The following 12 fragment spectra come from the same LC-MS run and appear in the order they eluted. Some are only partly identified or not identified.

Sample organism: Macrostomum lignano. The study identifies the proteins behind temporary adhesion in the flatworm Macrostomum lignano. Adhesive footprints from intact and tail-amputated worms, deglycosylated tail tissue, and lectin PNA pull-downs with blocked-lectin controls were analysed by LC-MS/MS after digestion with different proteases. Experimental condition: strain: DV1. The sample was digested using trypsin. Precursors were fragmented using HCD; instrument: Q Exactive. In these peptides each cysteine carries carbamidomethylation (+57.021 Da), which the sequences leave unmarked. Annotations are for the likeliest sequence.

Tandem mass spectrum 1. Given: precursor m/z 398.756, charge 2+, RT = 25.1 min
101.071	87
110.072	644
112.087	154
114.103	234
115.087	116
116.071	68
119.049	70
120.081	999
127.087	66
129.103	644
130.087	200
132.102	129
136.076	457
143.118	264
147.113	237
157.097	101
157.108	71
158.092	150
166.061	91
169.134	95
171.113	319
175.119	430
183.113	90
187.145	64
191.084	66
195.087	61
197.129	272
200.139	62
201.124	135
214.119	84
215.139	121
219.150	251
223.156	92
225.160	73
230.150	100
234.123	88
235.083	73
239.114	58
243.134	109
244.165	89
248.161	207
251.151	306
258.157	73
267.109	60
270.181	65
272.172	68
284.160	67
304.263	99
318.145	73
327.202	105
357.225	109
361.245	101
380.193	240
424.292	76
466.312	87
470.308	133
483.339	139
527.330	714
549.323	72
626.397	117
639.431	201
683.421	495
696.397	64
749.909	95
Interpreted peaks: 175.12 y(1) +R | 272.17 y(2) +P | 527.33 y(5) +AAL | 626.40 y(6) +V | 683.42 y(7) +G | 171.11 b(2) +LG | 270.18 b(3) +V | 157.11 y(1)-H2O | 158.09 y(1)-NH3 | 143.12 a(2) | 112.09 imm R-NH3
Leading candidate: LGVAALPR, probability 0.65

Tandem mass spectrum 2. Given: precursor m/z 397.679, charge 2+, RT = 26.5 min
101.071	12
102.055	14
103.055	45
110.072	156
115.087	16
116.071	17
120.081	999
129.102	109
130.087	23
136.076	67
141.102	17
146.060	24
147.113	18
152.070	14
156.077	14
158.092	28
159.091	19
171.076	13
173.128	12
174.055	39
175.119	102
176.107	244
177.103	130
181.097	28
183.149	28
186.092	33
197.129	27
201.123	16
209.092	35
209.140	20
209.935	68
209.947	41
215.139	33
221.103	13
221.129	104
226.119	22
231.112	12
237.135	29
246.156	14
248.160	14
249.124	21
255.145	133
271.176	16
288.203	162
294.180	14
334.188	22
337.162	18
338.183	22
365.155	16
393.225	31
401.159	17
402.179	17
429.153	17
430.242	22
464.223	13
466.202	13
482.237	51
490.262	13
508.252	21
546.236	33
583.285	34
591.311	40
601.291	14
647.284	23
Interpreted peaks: 255.15 y(2) +HV | 402.18 y(3) +M[+15.9949] | 546.24 y(5) +GS | 647.28 y(6) +T | 249.12 b(2) +FT | 237.14 y(2)-H2O | 338.18 y(3)-CH4SO | 482.24 y(5)-CH4SO | 583.29 y(6)-CH4SO | 231.11 b(2)-H2O | 221.13 a(2) | 429.15 internal GSM[+15.9949]H | 110.07 imm H | 120.08 imm F
Leading candidate: FTGSM[+15.9949]HV, probability 0.50

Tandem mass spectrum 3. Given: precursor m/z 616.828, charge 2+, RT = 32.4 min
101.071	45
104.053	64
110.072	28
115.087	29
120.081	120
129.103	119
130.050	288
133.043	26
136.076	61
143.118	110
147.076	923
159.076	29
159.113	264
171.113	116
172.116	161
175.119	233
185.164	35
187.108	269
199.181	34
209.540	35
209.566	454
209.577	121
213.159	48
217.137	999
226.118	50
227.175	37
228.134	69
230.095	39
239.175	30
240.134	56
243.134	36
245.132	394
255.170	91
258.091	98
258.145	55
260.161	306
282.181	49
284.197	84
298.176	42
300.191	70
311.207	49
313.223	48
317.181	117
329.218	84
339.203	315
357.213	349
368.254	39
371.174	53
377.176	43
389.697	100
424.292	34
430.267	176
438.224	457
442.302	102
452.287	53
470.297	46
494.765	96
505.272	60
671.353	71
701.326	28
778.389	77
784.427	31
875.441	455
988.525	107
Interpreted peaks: 175.12 y(1) +R | 377.18 y(3) +SD | 505.27 y(4) +K | 778.39 y(6) +CL | 389.70 y(6)^2 | 875.44 y(7) +P | 438.22 y(7)^2 | 988.53 y(8) +L | 494.77 y(8)^2 | 245.13 b(2) +MI | 217.14 a(2) | 311.21 internal LKS-H2O | 329.22 internal LKS | 371.17 internal LPC | 701.33 internal PCLKSD | 104.05 imm M | 133.04 imm C(cam)
Leading candidate: MILPCLKSDR, probability 0.90
Bonds covered: 6 of 9

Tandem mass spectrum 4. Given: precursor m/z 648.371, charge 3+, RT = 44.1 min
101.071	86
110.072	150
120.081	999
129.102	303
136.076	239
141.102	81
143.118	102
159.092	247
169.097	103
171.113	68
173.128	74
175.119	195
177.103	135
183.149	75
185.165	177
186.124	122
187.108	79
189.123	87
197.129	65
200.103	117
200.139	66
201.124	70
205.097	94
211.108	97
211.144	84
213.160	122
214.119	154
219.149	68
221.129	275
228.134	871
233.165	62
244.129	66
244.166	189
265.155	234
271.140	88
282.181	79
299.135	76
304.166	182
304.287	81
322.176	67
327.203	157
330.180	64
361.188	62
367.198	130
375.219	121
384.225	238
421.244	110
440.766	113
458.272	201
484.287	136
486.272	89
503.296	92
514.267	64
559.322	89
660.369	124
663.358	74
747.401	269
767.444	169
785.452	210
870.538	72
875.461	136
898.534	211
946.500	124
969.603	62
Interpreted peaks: 175.12 y(1) +R | 458.27 y(4) +PSV | 559.32 y(5) +T | 660.37 y(6) +T | 747.40 y(7) +S | 875.46 y(8) +Q | 946.50 y(9) +A | 484.29 b(4) | 785.45 b(7) +LST | 898.53 b(8) +L | 221.13 y(4)-NH3^2 | 322.18 y(6)-NH3^2 | 767.44 b(7)-H2O | 384.23 b(7)-H2O^2 | 440.77 b(8)-H2O^2 | 870.54 a(8) | 101.07 imm Q
Leading candidate: RIVDLSTLVAQSTTPSVR, probability 0.99
Bonds covered: 10 of 17

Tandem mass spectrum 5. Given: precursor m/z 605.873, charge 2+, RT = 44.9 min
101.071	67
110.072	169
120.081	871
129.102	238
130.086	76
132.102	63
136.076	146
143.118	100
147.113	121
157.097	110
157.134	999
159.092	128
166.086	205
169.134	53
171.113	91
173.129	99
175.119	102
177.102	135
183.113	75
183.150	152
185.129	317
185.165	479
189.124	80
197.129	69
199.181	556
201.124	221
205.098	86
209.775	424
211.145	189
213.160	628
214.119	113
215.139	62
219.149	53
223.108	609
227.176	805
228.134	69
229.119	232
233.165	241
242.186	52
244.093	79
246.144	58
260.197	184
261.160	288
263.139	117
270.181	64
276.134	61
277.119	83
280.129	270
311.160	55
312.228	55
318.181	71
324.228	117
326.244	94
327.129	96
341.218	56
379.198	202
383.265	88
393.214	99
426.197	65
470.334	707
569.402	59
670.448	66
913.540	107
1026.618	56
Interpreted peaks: 147.11 y(1) +K | 260.20 y(2) +L | 470.33 y(4) +PL | 569.40 y(5) +V | 670.45 y(6) +T | 913.54 y(8) +DQ | 1026.62 y(9) +L | 185.13 b(2) +AI | 129.10 y(1)-H2O | 130.09 y(1)-NH3 | 242.19 y(2)-H2O | 157.13 a(2) | 324.23 internal PLL | 101.07 imm Q
Leading candidate: AILDQTVPLLK, probability 0.98
Bonds covered: 7 of 10

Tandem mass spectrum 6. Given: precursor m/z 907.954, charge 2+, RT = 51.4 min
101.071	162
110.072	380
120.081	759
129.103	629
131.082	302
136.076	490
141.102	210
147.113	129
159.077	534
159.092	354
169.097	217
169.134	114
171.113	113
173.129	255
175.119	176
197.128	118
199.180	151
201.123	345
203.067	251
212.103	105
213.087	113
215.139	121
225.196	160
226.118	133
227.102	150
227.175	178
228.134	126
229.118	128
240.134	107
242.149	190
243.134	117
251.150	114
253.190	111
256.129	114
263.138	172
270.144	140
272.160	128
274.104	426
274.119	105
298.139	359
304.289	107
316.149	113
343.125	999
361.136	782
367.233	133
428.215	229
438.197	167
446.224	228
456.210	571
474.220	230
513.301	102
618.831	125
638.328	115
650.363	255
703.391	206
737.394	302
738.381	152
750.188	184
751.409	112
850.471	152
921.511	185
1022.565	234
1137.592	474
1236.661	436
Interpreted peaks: 175.12 y(1) +R | 650.36 b(6) | 921.51 b(9) +LAS | 1022.57 b(10) +T | 169.10 b(2)-NH3 | 101.07 imm Q | 110.07 imm H
Leading candidate: KGHDLVLASTCICGQR, probability 0.50

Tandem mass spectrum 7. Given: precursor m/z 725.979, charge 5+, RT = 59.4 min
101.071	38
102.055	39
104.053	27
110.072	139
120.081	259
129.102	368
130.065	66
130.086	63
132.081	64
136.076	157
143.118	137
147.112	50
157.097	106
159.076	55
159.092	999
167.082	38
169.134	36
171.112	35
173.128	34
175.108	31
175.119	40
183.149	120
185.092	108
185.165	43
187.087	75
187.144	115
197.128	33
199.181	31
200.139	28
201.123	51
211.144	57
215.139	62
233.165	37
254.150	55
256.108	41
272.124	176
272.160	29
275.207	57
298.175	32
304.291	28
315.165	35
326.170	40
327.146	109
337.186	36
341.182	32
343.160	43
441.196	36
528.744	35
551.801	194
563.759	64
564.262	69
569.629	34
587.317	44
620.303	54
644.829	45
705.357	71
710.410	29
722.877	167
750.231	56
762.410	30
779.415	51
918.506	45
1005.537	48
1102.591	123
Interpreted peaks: 147.11 y(1) +K | 275.21 y(2) +K | 762.41 y(6) | 918.51 y(8) +GV | 1005.54 y(9) +S | 1102.59 y(10) +P | 551.80 y(10)^2 | 587.32 y(11)^2 +A | 644.83 y(12)^2 +D | 722.88 y(14)^2 +GV | 779.42 y(15)^2 +L | 159.08 b(2) +AS | 129.10 y(1)-H2O | 130.09 y(1)-NH3 | 327.15 b(3)-H2O | 143.12 internal LG-CO | 157.10 internal GV | 167.08 internal PS-H2O | 171.11 internal LG | 183.15 internal PL-CO | 185.09 internal PS | 187.14 internal LT-CO | 197.13 internal LT-H2O | 211.14 internal PL | 215.14 internal LT | 254.15 internal GLT-H2O | 272.12 internal GVD | 272.16 internal GLT | 315.17 internal AATA | 326.17 internal PLD | 341.18 internal PSGV | 343.16 internal GVDA | 441.20 internal PLDD | 102.06 imm E | 110.07 imm H | 136.08 imm Y | 159.09 imm W
Leading candidate: ASWPLDDAATAHYALLGLTTLGVDAPSGVCEVVKK, probability 0.90
Bonds covered: 11 of 34

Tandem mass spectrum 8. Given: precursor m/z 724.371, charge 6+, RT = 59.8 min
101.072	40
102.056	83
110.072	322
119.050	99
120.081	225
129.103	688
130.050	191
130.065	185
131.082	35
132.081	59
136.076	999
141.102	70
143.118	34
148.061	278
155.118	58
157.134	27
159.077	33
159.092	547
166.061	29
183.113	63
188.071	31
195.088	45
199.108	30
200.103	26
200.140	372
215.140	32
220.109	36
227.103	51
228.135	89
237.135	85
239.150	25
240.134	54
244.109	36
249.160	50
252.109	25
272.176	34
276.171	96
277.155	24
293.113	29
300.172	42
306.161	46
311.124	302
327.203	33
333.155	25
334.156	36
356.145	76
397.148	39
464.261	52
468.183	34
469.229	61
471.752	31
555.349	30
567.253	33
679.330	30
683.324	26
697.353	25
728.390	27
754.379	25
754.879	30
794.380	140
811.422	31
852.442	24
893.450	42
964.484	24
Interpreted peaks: 148.06 y(1) +E | 311.12 y(2) +Y | 697.35 y(11)^2 | 228.14 b(2) +NI | 327.20 b(3) +V | 464.26 b(4) +H | 794.38 b(8) | 893.45 b(9) +V | 964.48 b(10) +A | 754.38 b(15)^2 | 130.05 y(1)-H2O | 293.11 y(2)-H2O | 200.14 a(2) | 131.08 internal AS-CO | 159.08 internal AS | 195.09 internal HG | 199.11 internal PE-CO | 200.10 internal AQ | 227.10 internal PE | 237.14 internal VH | 244.11 internal GW | 249.16 internal IY-CO | 252.11 internal NH | 272.18 internal LW-CO | 276.17 internal FK | 277.16 internal IY | 300.17 internal LW | 306.16 internal WF-CO | 334.16 internal WF | 356.15 internal PEE | 397.15 internal HGSD | 469.23 internal PEEL | 683.32 internal PEELVD | 101.07 imm Q | 102.06 imm E | 110.07 imm H | 120.08 imm F | 136.08 imm Y | 159.09 imm W | 754.88 b(15)^2 iso1
Leading candidate: NIVHGSDAVASAQKEIALWFKPEELVDYKLANHGWIYE, probability 0.90
Bonds covered: 10 of 37

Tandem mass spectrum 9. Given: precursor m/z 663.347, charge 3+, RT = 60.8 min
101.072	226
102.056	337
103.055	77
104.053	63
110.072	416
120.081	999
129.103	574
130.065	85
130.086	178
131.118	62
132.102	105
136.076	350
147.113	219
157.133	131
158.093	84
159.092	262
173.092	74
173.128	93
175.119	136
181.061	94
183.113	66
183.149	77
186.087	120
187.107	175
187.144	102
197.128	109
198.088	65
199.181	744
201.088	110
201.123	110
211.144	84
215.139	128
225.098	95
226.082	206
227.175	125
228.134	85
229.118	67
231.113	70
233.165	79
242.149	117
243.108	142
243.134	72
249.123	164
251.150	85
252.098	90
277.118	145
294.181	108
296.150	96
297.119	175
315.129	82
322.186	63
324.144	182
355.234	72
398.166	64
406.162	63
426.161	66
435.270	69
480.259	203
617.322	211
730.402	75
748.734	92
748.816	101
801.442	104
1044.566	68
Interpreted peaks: 147.11 y(1) +K | 294.18 y(2) +F | 480.26 y(3) +W | 617.32 y(4) +H | 730.40 y(5) +L | 801.44 y(6) +A | 227.18 b(2) +LL | 355.23 b(3) +Q | 129.10 y(1)-H2O | 130.09 y(1)-NH3 | 199.18 a(2) | 297.12 internal NAE-H2O | 315.13 internal NAE | 322.19 internal ALH | 406.16 internal EFE | 435.27 internal LALH | 101.07 imm Q | 102.06 imm E | 110.07 imm H | 120.08 imm F | 159.09 imm W
Leading candidate: LLQNAEFEELALHWFK, probability 0.99
Bonds covered: 8 of 15

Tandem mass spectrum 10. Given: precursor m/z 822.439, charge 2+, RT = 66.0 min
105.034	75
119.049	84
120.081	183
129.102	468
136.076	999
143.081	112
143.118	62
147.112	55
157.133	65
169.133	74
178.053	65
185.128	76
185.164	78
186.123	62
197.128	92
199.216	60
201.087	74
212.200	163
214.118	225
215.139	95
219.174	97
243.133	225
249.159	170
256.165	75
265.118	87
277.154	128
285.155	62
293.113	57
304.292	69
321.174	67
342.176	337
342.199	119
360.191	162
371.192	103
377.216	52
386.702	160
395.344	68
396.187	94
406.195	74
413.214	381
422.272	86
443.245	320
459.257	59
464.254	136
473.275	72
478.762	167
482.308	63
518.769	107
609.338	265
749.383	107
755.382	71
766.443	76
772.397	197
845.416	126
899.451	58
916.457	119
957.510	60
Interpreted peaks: no ion series assigned
Leading candidate: no reliable match

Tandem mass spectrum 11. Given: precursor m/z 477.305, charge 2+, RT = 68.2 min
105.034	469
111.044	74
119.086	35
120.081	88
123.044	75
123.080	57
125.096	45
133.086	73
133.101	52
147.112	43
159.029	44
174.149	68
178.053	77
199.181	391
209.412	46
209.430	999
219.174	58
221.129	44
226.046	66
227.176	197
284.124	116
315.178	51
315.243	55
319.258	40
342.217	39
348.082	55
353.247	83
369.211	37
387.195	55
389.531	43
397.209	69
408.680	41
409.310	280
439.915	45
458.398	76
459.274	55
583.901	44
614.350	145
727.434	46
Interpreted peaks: no ion series assigned
Leading candidate: no confident match

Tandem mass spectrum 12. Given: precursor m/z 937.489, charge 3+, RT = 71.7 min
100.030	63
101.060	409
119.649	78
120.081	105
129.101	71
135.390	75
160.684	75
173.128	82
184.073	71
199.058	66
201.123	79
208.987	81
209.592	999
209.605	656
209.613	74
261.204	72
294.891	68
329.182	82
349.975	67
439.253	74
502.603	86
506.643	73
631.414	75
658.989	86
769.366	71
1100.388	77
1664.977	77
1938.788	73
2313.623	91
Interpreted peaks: no ion series assigned
Leading candidate: not identified